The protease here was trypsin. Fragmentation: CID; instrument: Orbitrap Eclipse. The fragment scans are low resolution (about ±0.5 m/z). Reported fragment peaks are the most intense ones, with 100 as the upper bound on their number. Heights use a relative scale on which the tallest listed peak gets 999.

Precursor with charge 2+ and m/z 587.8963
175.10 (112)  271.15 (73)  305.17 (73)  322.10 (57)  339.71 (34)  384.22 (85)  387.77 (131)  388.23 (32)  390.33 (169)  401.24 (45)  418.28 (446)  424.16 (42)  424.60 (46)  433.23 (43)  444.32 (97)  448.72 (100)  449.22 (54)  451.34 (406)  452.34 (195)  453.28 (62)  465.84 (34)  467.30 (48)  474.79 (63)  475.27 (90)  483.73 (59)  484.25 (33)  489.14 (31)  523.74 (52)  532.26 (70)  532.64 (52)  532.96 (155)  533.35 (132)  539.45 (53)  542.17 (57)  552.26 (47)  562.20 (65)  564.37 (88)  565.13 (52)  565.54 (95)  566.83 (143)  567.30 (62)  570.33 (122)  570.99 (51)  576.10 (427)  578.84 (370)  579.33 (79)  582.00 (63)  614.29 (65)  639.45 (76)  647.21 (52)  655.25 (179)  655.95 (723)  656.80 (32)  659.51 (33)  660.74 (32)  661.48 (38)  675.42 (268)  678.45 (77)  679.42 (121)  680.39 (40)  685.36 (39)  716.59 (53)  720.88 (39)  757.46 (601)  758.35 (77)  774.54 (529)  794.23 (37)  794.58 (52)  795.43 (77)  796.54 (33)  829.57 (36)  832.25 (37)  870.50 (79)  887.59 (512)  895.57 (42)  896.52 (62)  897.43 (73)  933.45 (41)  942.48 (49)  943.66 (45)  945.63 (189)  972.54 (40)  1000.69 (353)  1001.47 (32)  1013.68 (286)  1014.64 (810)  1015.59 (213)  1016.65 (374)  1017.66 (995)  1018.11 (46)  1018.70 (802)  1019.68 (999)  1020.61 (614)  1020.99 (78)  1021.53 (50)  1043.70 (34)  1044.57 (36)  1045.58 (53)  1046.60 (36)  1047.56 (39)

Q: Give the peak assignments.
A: 757.46 -> y7, 774.54 -> b5, 887.59 -> b6, 418.28 -> b1, 578.84 -> p-H2O(2+), 1000.69 -> b7, 675.42 -> b4, 390.33 -> a1, 175.10 -> y1, 475.27 -> b2, 384.22 -> y3-NH3, 758.35 -> y7 M+1, 271.15 -> y2-NH3, 401.24 -> y3

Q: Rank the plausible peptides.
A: (tmtpro)-IGSLVLLR, probability 0.99

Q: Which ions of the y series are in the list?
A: y1, y3 and y7.